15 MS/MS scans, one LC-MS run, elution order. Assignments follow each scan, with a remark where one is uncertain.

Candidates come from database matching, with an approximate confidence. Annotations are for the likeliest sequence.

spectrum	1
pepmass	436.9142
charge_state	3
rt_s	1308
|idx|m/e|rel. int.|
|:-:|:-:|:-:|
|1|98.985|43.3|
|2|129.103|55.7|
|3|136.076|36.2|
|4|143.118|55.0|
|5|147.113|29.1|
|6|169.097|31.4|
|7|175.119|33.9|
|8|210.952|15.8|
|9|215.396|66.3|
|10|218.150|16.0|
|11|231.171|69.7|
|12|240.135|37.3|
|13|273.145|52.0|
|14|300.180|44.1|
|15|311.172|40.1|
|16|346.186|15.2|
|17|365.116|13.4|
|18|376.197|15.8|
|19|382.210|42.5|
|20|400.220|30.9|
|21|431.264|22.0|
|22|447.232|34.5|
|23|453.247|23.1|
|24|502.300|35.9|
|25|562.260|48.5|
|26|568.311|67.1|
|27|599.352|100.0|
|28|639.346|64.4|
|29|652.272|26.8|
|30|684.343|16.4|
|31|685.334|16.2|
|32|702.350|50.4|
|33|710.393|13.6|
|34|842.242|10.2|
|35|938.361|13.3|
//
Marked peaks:
m/z 169.097: b2-NH3
m/z 175.119: y1
m/z 300.180: y5++
m/z 311.172: b6-H2O++
m/z 400.220: y7++
m/z 502.300: y4
m/z 599.352: y5
m/z 639.346: b6
Assignment: GKPINEAPVVER (confidence 90%)
Precursor mass error: +0.8 ppm
Backbone bonds with an ion: 5 of 11
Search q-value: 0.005

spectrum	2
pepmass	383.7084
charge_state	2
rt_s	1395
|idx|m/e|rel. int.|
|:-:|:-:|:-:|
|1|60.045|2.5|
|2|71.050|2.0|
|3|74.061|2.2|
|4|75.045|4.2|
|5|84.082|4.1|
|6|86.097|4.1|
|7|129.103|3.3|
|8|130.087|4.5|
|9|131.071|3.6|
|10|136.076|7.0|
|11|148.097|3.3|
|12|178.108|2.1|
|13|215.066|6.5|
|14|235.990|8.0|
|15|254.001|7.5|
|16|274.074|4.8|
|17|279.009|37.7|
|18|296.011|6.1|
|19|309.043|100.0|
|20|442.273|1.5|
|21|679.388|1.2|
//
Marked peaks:
m/z 60.045: a1
m/z 84.082: imm(K-NH3)
m/z 86.097: imm(L/I)
m/z 129.103: y1-H2O
m/z 130.087: y1-NH3
m/z 136.076: imm(Y)
m/z 442.273: y4-NH3
m/z 679.388: y6
Assignment: SGYQALK (confidence 60%); or another sequence or form (confidence 40%)

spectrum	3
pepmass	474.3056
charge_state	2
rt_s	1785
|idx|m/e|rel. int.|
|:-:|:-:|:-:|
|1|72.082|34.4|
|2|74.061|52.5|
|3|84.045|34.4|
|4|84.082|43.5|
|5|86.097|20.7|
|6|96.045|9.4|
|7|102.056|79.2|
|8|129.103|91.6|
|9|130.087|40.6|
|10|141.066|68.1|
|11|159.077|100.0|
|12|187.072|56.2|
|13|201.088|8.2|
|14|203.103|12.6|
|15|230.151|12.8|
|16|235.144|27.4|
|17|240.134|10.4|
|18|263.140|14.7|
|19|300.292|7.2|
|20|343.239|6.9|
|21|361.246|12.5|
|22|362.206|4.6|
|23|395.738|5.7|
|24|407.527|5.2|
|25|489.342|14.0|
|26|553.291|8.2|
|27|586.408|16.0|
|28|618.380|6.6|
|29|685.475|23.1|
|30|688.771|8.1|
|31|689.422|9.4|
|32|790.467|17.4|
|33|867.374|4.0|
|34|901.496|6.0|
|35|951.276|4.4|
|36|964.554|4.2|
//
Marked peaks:
m/z 72.082: imm(V)
m/z 84.082: imm(K-NH3)
m/z 86.097: imm(L/I)
m/z 235.144: a2
m/z 263.140: b2
m/z 343.239: y6++
m/z 362.206: b3
m/z 586.408: y5
m/z 685.475: y6
Assignment: YVVLVAKR (confidence 70%); or another sequence or form (confidence 30%)

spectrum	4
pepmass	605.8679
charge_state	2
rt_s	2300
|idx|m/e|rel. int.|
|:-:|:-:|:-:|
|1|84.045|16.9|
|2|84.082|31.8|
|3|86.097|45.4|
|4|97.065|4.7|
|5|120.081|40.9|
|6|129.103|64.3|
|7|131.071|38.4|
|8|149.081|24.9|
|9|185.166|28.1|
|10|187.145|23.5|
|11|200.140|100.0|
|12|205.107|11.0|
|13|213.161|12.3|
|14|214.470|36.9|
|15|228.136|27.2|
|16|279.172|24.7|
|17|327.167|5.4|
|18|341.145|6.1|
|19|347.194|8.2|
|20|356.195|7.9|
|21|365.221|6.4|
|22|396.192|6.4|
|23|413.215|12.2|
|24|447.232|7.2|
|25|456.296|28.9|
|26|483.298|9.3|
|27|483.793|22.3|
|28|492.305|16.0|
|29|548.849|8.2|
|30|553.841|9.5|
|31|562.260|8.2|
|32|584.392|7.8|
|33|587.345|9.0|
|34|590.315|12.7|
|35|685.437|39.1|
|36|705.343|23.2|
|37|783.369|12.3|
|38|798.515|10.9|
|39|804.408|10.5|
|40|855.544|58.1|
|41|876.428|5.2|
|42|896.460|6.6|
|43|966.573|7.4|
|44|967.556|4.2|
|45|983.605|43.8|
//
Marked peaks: -
Assignment: no confident match

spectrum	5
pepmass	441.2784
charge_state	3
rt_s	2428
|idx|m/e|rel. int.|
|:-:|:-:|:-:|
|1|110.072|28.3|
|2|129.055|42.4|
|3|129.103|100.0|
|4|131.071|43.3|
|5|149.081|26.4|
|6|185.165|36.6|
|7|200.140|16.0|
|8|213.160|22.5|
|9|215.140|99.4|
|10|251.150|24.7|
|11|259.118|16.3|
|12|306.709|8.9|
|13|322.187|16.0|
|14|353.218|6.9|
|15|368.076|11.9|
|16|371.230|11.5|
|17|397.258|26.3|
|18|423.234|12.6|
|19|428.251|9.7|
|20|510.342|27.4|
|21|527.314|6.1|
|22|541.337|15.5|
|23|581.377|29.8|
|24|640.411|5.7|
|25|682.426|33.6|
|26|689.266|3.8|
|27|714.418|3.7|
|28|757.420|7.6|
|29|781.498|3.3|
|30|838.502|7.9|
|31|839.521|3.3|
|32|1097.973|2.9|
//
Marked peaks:
m/z 110.072: imm(H)
m/z 129.103: y1-H2O
m/z 322.187: int(AIH)
m/z 353.218: b3-H2O
m/z 371.230: b3
m/z 397.258: y3
m/z 423.234: int(TAIH)
m/z 428.251: int(KELG)
m/z 510.342: y4
m/z 541.337: b5
m/z 581.377: y5
m/z 640.411: b6
m/z 682.426: y6
m/z 781.498: y7
Assignment: LKELGVTAIHIK (confidence 98%)
Precursor mass error: +0.3 ppm
Backbone bonds with an ion: 6 of 11
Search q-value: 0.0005

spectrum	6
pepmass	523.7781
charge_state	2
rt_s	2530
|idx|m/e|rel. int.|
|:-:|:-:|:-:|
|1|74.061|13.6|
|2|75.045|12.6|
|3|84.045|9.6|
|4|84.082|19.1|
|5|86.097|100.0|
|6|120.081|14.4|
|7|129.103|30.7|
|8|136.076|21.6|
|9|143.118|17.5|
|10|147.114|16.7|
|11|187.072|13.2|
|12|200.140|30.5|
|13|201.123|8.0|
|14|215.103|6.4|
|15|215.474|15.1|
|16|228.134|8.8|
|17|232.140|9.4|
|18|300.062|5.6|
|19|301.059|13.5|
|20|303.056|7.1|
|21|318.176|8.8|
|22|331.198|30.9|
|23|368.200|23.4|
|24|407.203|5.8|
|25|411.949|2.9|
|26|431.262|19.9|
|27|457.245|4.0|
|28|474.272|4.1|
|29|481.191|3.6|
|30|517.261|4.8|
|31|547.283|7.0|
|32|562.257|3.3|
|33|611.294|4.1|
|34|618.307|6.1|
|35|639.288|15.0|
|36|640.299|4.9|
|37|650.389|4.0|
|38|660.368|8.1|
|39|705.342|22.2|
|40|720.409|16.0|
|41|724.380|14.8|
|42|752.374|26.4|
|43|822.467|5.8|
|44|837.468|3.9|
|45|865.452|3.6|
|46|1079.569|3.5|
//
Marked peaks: -
Assignment: none found

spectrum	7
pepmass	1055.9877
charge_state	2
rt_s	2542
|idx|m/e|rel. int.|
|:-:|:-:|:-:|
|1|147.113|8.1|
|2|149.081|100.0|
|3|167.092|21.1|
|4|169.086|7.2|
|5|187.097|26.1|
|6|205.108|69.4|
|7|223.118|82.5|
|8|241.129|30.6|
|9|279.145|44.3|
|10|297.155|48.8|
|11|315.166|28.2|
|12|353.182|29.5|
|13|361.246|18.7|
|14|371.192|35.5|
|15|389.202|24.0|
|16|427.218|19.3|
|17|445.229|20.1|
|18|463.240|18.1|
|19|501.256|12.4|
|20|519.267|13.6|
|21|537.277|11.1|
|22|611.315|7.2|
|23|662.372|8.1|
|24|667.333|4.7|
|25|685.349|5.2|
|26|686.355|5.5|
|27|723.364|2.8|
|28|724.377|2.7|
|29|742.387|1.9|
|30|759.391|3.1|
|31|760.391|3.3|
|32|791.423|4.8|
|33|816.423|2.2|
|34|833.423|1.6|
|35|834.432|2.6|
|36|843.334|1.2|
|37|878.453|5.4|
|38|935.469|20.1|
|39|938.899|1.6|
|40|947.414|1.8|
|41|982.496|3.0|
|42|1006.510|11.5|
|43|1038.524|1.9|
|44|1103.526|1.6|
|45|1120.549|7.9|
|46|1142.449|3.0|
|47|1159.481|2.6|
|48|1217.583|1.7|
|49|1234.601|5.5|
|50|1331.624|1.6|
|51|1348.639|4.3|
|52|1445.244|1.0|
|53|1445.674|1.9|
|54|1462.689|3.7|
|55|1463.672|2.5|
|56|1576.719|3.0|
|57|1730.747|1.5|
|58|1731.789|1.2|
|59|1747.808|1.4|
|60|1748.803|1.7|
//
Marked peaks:
m/z 147.113: y1
m/z 361.246: y3
m/z 662.372: y6
m/z 791.423: y7
m/z 878.453: y8
m/z 935.469: y9
m/z 947.414: y18-NH3++
m/z 1006.510: y10
m/z 1103.526: y11-NH3
m/z 1120.549: y11
m/z 1159.481: b11-NH3
m/z 1217.583: y12-NH3
m/z 1234.601: y12
m/z 1331.624: y13-NH3
m/z 1348.639: y13
m/z 1445.674: y14-NH3
m/z 1462.689: y14
m/z 1576.719: y15
m/z 1730.747: y17-NH3
m/z 1747.808: y17
m/z 1748.803: y17 M+1
Assignment: SLYGNNNNNNAGSESDVTLK (confidence 90%)
Precursor mass error: +2.2 ppm
Backbone bonds with an ion: 13 of 19
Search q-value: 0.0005

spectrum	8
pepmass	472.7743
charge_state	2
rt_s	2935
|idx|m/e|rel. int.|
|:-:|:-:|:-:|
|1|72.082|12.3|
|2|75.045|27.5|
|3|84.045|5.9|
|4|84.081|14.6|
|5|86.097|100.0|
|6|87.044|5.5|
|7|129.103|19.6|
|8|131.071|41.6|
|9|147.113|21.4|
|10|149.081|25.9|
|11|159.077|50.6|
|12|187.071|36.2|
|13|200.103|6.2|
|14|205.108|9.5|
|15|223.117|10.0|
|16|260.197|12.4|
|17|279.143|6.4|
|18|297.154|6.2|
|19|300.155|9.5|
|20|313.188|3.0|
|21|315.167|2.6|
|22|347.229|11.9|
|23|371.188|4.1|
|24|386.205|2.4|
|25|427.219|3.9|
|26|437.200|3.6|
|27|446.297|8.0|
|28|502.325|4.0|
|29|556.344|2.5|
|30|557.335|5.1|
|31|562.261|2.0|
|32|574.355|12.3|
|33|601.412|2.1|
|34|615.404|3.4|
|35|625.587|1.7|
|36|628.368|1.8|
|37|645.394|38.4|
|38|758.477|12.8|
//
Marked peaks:
m/z 72.082: imm(V)
m/z 84.045: imm(Q-NH3)
m/z 84.081: imm(K-NH3)
m/z 86.097: imm(L/I)
m/z 129.103: y1-H2O
m/z 147.113: y1
m/z 159.077: a2
m/z 187.071: b2
m/z 200.103: int(AQ)
m/z 260.197: y2
m/z 297.154: int(QVS-H2O)
m/z 300.155: b3
m/z 313.188: int(LAQ)
m/z 315.167: int(QVS)
m/z 347.229: y3
m/z 386.205: int(AQVS)
m/z 446.297: y4
m/z 556.344: y5-H2O
m/z 574.355: y5
m/z 628.368: y6-NH3
m/z 645.394: y6
m/z 758.477: y7
Assignment: DALAQVSLK (confidence 99%)
Precursor mass error: +0.2 ppm
Backbone bonds with an ion: 7 of 8
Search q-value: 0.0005

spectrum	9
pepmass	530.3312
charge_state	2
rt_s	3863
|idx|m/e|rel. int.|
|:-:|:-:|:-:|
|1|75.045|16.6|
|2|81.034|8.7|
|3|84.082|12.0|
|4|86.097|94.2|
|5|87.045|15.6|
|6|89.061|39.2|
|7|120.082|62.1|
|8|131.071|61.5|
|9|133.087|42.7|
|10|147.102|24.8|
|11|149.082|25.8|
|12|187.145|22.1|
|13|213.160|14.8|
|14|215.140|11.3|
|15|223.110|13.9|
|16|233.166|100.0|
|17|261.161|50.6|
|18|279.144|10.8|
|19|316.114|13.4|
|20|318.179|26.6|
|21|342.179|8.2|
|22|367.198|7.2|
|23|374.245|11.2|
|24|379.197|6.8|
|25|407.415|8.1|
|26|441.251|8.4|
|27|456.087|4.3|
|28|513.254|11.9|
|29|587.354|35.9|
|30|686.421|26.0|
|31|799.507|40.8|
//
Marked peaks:
m/z 84.082: imm(K-NH3)
m/z 86.097: imm(L/I)
m/z 120.082: imm(F)
m/z 213.160: int(LV)
m/z 233.166: a2
m/z 261.161: b2
m/z 342.179: int(GGNL)
m/z 374.245: b3
m/z 587.354: b6
m/z 686.421: y7
m/z 799.507: y8
Assignment: FILVGGNLVK (confidence 55%); or another sequence or form (confidence 45%)

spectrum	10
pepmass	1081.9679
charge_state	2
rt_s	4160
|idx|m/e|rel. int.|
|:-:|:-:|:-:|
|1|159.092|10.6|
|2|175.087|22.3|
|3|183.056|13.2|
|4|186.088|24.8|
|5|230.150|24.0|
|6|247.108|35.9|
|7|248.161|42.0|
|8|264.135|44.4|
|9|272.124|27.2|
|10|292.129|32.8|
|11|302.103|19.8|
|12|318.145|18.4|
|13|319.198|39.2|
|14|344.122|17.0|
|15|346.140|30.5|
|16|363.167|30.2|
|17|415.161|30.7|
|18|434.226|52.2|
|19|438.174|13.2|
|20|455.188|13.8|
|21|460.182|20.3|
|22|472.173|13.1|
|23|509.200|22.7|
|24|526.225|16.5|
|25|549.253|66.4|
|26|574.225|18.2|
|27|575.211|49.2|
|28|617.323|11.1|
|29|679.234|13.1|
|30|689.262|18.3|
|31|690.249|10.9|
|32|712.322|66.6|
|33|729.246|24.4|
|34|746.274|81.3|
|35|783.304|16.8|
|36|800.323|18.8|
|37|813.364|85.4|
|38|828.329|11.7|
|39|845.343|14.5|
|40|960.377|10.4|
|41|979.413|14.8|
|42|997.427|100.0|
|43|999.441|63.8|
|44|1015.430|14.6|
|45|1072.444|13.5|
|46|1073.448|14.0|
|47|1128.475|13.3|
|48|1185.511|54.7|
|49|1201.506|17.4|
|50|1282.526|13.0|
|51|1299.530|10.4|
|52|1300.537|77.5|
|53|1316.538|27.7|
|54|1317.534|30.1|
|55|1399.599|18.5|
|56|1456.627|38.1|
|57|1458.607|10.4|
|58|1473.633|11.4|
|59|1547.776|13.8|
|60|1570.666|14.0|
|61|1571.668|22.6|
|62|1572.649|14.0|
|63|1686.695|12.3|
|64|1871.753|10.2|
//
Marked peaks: -
Assignment: no peptide assigned

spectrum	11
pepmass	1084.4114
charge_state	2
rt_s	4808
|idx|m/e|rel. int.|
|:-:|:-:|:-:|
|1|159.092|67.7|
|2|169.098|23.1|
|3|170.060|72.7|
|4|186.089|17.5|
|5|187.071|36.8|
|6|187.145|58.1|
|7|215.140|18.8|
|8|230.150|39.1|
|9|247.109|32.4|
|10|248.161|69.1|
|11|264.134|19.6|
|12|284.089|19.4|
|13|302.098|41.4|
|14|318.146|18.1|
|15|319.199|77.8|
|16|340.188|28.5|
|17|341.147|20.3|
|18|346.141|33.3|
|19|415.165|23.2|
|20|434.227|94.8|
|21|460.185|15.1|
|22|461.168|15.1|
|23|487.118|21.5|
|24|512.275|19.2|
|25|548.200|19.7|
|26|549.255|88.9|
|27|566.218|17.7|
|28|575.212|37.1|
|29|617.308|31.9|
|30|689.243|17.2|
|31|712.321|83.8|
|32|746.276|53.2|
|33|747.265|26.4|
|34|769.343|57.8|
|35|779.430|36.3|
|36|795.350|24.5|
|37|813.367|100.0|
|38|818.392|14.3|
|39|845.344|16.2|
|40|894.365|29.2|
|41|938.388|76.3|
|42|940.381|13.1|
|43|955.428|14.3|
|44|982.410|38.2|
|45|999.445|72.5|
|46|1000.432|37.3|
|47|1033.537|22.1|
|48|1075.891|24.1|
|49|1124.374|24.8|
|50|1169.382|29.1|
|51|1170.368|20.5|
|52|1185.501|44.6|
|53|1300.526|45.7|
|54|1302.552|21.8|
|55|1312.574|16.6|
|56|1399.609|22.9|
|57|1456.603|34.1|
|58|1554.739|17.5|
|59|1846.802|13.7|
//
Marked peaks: -
Assignment: unidentified

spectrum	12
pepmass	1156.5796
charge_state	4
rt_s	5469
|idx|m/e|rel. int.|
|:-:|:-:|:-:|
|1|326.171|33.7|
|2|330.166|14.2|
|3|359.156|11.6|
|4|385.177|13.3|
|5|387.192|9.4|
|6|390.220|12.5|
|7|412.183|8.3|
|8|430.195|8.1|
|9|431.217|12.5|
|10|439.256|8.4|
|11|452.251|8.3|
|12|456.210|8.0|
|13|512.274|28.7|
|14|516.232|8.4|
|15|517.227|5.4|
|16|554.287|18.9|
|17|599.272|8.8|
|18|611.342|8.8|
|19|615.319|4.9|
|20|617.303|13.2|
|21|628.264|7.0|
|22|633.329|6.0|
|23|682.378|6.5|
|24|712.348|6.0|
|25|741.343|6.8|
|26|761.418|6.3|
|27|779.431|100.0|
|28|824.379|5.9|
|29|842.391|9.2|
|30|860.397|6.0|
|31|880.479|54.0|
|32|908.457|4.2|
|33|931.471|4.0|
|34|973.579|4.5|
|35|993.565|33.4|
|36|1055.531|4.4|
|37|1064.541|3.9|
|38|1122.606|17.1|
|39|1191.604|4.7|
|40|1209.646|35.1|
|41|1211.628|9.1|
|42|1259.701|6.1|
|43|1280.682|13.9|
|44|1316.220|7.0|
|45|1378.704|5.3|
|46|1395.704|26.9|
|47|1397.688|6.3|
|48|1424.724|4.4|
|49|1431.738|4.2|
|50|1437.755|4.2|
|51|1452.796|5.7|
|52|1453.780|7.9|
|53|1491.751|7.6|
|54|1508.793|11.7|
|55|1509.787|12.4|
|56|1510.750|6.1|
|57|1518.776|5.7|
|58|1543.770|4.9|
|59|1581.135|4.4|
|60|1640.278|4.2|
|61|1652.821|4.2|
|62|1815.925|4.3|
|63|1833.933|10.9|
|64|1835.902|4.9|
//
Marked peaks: -
Assignment: unidentified

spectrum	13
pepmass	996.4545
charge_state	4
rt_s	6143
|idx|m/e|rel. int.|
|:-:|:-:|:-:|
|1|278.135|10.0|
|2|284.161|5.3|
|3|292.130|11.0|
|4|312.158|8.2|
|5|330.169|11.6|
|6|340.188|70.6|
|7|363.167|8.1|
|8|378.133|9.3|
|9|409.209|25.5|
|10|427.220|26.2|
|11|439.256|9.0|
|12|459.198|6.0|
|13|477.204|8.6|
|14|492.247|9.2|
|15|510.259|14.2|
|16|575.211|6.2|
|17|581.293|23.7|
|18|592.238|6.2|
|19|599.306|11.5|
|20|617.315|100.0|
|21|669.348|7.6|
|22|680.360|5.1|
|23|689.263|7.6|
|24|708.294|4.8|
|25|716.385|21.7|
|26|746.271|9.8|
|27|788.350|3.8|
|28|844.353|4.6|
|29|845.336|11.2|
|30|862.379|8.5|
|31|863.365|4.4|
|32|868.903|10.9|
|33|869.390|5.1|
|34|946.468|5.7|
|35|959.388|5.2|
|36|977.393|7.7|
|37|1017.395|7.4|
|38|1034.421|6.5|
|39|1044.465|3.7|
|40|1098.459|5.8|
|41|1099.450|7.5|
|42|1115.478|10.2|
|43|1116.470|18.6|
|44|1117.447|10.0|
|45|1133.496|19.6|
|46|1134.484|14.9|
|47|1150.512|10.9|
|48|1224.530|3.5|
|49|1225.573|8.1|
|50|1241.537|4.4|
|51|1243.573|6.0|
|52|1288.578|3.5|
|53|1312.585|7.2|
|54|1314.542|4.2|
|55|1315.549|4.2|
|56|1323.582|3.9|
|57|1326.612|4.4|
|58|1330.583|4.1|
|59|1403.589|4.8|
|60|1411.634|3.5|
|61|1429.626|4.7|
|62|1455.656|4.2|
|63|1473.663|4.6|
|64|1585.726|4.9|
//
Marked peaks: -
Assignment: unidentified

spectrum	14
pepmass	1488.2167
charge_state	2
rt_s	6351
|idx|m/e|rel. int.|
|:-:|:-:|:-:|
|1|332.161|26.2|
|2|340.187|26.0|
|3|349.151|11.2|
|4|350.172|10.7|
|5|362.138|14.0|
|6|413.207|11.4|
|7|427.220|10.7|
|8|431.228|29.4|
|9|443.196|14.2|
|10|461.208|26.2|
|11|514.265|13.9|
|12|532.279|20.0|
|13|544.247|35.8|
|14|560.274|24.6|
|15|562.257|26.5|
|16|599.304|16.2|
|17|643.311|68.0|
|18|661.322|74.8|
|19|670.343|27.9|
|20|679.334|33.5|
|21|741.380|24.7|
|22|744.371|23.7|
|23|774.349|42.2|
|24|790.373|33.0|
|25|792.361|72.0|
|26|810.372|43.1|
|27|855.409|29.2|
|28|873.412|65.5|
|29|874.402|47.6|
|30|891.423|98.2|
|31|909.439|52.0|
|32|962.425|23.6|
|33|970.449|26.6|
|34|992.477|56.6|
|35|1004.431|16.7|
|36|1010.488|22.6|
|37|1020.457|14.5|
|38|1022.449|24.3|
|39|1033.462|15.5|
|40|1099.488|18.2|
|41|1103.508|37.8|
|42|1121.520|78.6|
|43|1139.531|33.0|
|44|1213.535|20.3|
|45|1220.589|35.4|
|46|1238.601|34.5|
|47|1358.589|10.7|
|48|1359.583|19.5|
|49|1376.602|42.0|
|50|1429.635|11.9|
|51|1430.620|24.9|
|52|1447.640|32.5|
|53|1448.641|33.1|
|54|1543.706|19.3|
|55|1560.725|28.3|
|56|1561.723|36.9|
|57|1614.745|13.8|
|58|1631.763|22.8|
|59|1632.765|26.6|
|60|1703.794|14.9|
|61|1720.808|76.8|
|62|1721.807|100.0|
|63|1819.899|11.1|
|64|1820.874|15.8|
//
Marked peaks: -
Assignment: not identified

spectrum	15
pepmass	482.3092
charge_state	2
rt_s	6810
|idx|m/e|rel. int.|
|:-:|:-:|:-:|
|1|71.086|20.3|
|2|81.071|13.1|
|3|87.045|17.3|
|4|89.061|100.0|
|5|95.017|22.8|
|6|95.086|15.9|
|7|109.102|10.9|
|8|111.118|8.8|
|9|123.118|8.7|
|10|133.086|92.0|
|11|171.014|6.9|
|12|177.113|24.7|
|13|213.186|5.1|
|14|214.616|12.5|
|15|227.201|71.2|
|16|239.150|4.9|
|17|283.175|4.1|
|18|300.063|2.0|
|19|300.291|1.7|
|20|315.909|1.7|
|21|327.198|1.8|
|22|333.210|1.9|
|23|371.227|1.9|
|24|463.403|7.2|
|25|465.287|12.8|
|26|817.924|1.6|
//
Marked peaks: -
Assignment: unknown

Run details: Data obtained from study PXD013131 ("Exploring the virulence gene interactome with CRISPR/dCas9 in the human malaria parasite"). The sample is from Plasmodium falciparum 3D7. Sample conditions: strain: 3D7. Proteins were subjected to digestion with trypsin. Instrument: Q Exactive HF-X (fragmentation by HCD).